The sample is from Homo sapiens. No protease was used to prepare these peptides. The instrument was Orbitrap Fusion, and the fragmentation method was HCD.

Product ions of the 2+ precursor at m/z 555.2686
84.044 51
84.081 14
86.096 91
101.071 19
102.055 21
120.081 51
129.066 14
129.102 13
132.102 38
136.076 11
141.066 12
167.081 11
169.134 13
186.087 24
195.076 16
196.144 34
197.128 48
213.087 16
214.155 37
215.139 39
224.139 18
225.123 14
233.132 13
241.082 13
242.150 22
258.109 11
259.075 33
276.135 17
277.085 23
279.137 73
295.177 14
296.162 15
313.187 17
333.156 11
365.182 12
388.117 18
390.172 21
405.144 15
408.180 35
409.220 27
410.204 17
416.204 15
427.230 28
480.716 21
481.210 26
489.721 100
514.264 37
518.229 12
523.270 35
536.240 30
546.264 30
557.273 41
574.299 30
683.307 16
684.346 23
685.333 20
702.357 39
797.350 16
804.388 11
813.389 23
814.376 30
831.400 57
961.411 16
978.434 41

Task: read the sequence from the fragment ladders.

The neutral mass calculated from the precursor m/z 555.2686 and charge 2+ is 1108.523 Da.

y-ion series, C-terminus onward, starting at 19.018 (water plus a proton):
y1 132.102: +113.084 = L/I
y2 279.137: +147.035 = M(+15.99)
y3 408.180: +129.043 = E
y4 536.240: +128.060 = Q
y5 683.307: +147.067 = F
y6 797.350: +114.043 = N
What remains between the final y ion and the whole peptide (MH+)? 312.18 = a stretch that the mass alone does not identify

The b ions, taken from the N-terminus, build up from a proton (1.007):
b2 242.150: +241.143 = a gap that may be L/I + Q (this step gives no order)
b3 313.187: +71.037 = A
b4 427.230: +114.043 = N
b5 574.299: +147.069 = F
b6 702.357: +128.058 = Q
b7 831.400: +129.043 = E
b8 978.434: +147.034 = M(+15.99)
Gap from the last b ion to MH+ - H2O: 113.09 = L/I

These steps get as far as {241.143}ANFQEM[Oxidation]L, leaving the gaps open. L is written for L/I.

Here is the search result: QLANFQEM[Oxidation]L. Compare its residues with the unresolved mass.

QL weighs 241.143, for the gap of 241.143.
The peptide's calculated mass is 1108.522 Da.

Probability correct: 0.99
Assigned peaks:
| m/z | ion |
|---|---|
| 84.044 | imm. E-H2O |
| 86.096 | imm. L/I |
| 101.071 | a1 |
| 102.055 | imm. E |
| 120.081 | imm. F |
| 132.102 | y1 |
| 186.087 | AN internal |
| 214.155 | a2 |
| 215.139 | y2-CH4SO |
| 224.139 | b2-H2O |
| 225.123 | b2-NH3 |
| 242.150 | b2 |
| 258.109 | QE internal |
| 259.075 | EM[Oxidation]-H2O internal |
| 276.135 | FQ internal |
| 277.085 | EM[Oxidation] internal |
| 279.137 | y2 |
| 295.177 | b3-H2O |
| 296.162 | b3-NH3 |
| 313.187 | b3 |
| 333.156 | ANF internal |
| 390.172 | y3-H2O |
| 405.144 | QEM[Oxidation] internal |
| 408.180 | y3 |
| 409.220 | b4-H2O |
| 410.204 | b4-NH3 |
| 427.230 | b4 |
| 518.229 | y4-H2O |
| 523.270 | precursor-CH4SO(2+) |
| 536.240 | y4 |
| 546.264 | precursor-H2O(2+) |
| 557.273 | b5-NH3 |
| 574.299 | b5 |
| 683.307 | y5 |
| 684.346 | b6-H2O |
| 685.333 | b6-NH3 |
| 702.357 | b6 |
| 797.350 | y6 |
| 804.388 | y7-CH4SO |
| 813.389 | b7-H2O |
| 814.376 | b7-NH3 |
| 831.400 | b7 |
| 961.411 | b8-NH3 |
| 978.434 | b8 |